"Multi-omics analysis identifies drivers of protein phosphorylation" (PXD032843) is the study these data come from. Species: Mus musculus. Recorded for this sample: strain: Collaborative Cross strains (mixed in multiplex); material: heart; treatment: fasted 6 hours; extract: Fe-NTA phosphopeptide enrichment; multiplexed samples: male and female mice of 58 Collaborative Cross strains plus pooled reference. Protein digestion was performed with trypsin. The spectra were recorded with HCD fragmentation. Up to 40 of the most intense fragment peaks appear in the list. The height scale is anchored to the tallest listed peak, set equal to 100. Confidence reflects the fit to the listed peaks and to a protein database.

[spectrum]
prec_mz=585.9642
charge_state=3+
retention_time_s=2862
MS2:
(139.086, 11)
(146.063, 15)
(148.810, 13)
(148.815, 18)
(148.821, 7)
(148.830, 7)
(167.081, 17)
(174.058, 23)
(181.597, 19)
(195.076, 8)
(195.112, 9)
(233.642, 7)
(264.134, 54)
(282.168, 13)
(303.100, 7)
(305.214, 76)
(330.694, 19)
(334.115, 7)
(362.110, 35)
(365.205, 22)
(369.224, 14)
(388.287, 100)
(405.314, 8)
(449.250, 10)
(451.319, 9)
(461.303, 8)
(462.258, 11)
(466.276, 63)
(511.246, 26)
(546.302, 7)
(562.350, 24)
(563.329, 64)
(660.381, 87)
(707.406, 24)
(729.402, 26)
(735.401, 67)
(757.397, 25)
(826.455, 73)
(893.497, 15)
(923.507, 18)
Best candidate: (ac)-MEK(tmtpro)PPS(ph)PPPPPR [0.99]
Modified residues: acetylation on the N-terminus, a TMTpro tag on K3 and phosphorylation on S6; Elemental formula: C70[13C]7H124N17[15N]2O23PS; Theoretical neutral mass: 1754.8751 Da; Source protein: Thioredoxin reductase 3 (Txnrd3, Q99MD6); Measured neutral mass: 1754.871 Da; Residues the ladder does not order: P4-S6, P10-R12
Fragment ions: {"a1": 146.063, "b1": 174.058, "int. PP": 195.112, "y4++": 233.642, "y5++": 282.168, "b2": 303.100, "cleaved tag": 305.214, "y6++": 330.694, "int. PPS(ph)": 362.110, "y7-H3PO4++": 365.205, "y3": 369.224, "y4-NH3": 449.250, "y9-H3PO4++": 462.258, "y4": 466.276, "y9++": 511.246, "y5-NH3": 546.302, "int. EK(tmtpro)": 562.350, "y5": 563.329, "y6": 660.381, "a3": 707.406, "y7-H3PO4": 729.402, "b3": 735.401, "y8-H3PO4": 826.455, "y9-H3PO4": 923.507}